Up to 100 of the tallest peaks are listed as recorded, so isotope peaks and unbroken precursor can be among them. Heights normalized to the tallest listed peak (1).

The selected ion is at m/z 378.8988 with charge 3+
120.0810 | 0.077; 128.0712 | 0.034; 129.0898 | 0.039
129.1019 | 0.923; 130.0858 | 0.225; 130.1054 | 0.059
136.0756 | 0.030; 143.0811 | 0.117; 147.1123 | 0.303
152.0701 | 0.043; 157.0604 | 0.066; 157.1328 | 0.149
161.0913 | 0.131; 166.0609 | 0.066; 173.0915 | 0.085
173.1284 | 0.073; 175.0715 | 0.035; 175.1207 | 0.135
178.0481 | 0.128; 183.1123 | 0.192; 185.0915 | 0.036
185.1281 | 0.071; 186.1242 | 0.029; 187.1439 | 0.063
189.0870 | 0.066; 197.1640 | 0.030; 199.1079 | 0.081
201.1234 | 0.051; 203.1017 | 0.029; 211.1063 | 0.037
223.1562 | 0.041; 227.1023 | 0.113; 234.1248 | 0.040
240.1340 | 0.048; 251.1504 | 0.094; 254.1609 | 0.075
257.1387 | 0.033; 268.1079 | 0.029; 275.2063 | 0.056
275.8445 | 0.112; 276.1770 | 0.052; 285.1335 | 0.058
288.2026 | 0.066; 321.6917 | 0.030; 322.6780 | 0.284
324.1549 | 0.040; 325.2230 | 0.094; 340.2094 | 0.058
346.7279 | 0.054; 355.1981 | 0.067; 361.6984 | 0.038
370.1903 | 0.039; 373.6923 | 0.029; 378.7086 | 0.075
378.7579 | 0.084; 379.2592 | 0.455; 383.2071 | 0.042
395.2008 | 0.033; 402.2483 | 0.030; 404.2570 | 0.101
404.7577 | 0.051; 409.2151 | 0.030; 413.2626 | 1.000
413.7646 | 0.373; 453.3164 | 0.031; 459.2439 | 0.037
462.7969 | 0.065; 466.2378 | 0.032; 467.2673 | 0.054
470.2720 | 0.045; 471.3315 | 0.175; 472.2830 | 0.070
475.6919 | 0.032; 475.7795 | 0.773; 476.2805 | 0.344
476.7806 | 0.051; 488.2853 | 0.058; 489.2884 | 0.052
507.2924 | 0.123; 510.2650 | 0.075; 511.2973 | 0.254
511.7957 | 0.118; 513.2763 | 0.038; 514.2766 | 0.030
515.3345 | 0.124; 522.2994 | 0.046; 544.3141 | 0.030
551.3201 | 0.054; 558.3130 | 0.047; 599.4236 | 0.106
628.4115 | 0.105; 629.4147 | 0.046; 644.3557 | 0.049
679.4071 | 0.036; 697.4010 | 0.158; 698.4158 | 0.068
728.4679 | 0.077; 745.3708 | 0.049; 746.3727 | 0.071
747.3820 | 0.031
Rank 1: (-17.03)-QVVPEKPVKK, probability 0.99
Molecular formula: C53H91N13O14; Theoretical neutral mass: 1133.6808 Da; Precursor error: -5.5 ppm; Explained intensity: 39%; Backbone bonds with an ion: 7 of 9; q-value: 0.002; Measured neutral mass: 1133.675 Da
Annotated peaks:
ion	m/z
y7 2+	413.26
y1-H2O	129.10
y7 2+ isotope	413.76
y1	147.11
y1-NH3	130.09
a2	183.11
y4	471.33
y7 3+	275.84
y5	599.42
y7-H2O 2+	404.26
internal-KPV	325.22
y6	728.47
internal-PEK	355.20
y8 2+	462.80
y1-H2O isotope	130.11
y2	275.21
internal-PEKPV	551.32
y7 3+ isotope	276.18
y7-H2O 2+ isotope	404.76
b2	211.11
y4-H2O	453.32

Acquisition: Source organism: Cricetulus griseus. The peptides come from proteins digested with trypsin. Spectra from Orbitrap Eclipse, fragmentation method HCD.